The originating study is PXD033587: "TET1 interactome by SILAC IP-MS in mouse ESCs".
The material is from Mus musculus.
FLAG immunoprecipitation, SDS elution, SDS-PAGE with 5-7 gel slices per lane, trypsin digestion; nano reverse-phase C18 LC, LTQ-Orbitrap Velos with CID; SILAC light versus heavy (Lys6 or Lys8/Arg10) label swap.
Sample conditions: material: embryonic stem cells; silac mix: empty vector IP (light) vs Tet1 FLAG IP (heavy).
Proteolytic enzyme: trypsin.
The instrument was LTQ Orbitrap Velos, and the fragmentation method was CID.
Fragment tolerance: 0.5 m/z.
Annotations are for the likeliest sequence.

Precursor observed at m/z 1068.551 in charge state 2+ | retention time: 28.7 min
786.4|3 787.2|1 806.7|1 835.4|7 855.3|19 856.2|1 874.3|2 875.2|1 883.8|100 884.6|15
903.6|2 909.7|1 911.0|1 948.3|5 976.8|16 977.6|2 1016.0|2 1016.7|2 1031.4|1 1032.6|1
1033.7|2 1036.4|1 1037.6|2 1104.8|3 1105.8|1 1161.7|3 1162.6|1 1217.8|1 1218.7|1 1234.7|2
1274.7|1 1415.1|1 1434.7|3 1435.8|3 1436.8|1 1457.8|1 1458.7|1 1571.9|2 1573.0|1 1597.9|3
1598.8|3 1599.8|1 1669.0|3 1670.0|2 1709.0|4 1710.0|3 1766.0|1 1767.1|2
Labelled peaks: y8 903.6; y11 1104.8; y12 1161.7; y16^2 786.4; y17 1669.0; y18^2 883.8; y19^2 976.8; y11+i 1105.8; y12+i 1162.6; y17+i 1670.0
Putative IDs:
- IAWPPPAELGGSGSALE(cam)EGIK 15%
- IAWPPPAELGGSGSALEE(cam)GIK 15%
- IAWPPPAE(cam)LGGSGSALEEGIK 5%
- other 65%
Observed mass: 2135.087 Da